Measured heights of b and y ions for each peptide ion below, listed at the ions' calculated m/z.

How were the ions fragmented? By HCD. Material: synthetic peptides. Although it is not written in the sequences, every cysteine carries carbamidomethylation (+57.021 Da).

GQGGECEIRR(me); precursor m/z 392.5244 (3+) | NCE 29
186.087 / 8 b2
189.135 / 7 y1
229.664 / 7 y3^2+
294.185 / 2 y4^2+
374.200 / 15 y5^2+
438.721 / 5 y6^2+
467.232 / 14 y7^2+
495.743 / 100 y8^2+

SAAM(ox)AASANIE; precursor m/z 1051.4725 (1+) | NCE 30
230.114 / 34 b3
261.145 / 10 y2
377.149 / 64 b4
448.186 / 91 b5
519.223 / 100 b6
606.255 / 40 b7
677.292 / 28 b8
791.335 / 33 b9
904.419 / 59 b10

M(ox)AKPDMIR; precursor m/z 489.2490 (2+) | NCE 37
175.119 / 24 y1
219.080 / 7 b2
288.203 / 2 y2
316.165 / 7 y5^2+
380.213 / 6 y6^2+
419.243 / 24 y3
534.270 / 7 y4
631.323 / 100 y5
759.418 / 11 y6
830.455 / 7 y7

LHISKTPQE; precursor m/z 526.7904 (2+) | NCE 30
148.060 / 2 y1
251.150 / 100 b2
276.119 / 3 y2
364.234 / 22 b3
373.172 / 49 y3
451.266 / 2 b4
453.264 / 8 b8^2+
470.248 / 61 y8^2+
474.219 / 9 y4
602.314 / 5 y5
680.409 / 7 b6
689.346 / 29 y6
802.430 / 56 y7

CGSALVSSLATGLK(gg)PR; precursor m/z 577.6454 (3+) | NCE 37
175.119 / 25 y1
218.059 / 9 b2
272.172 / 51 y2
305.091 / 20 b3
342.711 / 4 y5^2+
376.129 / 18 b4
489.213 / 51 b5
514.310 / 44 y3
588.281 / 25 b6
627.394 / 29 y4
675.313 / 5 b7
684.415 / 88 y5
762.345 / 7 b8
785.463 / 100 y6
856.500 / 90 y7
969.584 / 15 y8
1056.616 / 8 y9
1143.648 / 11 y10